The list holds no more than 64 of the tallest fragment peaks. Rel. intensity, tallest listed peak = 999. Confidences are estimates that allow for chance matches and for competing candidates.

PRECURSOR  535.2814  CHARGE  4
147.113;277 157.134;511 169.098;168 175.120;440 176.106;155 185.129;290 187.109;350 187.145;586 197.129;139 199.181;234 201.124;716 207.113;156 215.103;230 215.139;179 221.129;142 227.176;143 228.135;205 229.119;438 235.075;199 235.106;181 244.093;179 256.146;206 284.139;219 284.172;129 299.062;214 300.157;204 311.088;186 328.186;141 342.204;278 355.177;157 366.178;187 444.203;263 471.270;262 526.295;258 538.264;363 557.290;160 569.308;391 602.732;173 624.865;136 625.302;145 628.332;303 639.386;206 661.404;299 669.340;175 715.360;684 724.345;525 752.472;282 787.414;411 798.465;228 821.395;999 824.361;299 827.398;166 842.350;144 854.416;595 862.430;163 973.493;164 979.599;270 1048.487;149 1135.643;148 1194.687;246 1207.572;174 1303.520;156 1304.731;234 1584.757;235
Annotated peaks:
147.11,y1
284.17,y2
444.20,y3
557.29,y4
628.33,y5
715.36,y6
862.43,y7
1048.49,y9
724.35,y13(2+)
1584.76,y14
215.10,b2
328.19,b3
187.11,a2
342.20,int. DIL
Interpretation: VDILLHGDKVDAFSAIC[Carbamidomethyl]HK (99%)
Calculated mass: 2137.0990 Da
Bond coverage: 12 of 18
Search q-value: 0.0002
From protein: Elongation factor 4 (lepA, A0ABY3Z7Y4)
Residues: 501-519
Observed mass: 2137.096 Da

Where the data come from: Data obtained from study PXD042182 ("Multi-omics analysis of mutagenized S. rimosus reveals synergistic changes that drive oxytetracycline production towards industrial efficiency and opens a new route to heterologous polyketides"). Organism(s): Streptomyces rimosus subsp. rimosus. Experimental condition: material: cells. The protease used was trypsin. Instrument for these spectra: Q Exactive HF. The software merged each recognised isotope cluster into one peak at charge 1.